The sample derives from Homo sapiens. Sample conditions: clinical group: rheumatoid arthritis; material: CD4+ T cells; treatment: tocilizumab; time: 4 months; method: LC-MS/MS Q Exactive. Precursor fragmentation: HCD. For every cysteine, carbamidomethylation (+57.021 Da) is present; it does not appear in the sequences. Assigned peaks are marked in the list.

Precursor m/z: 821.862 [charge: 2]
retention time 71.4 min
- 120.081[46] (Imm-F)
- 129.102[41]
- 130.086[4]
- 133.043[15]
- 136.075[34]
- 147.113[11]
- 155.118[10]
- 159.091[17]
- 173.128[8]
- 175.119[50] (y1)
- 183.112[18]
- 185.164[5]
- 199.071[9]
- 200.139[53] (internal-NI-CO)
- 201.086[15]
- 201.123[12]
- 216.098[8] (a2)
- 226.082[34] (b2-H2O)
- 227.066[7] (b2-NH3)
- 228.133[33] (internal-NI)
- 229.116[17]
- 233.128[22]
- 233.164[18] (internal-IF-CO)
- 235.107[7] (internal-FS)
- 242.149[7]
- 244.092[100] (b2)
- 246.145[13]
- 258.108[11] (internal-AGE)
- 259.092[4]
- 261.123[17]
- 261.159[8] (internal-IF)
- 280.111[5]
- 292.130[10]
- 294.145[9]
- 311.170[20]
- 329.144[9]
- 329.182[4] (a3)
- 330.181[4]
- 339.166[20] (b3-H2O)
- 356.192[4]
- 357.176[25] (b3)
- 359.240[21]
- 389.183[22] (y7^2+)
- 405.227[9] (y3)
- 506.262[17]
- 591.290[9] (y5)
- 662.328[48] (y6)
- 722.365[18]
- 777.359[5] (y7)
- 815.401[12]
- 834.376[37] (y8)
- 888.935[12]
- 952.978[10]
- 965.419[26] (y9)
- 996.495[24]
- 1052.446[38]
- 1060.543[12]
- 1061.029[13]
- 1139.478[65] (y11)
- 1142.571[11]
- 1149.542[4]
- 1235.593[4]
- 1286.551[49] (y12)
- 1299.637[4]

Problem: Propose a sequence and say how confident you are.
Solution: ENIFSSMGDAGEMVR
ID confidence: almost certain, 99%
Competing matches: n/a

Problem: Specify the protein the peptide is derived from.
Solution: Talin-1 (TLN1, Q9Y490), residues 810 to 824.

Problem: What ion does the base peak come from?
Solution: m/z 244.092, ion b2, the first 2 residues (EN), charge 1+.

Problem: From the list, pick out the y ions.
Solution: y1, y3, y5, y6, y7, y8, y9, y11 and y12.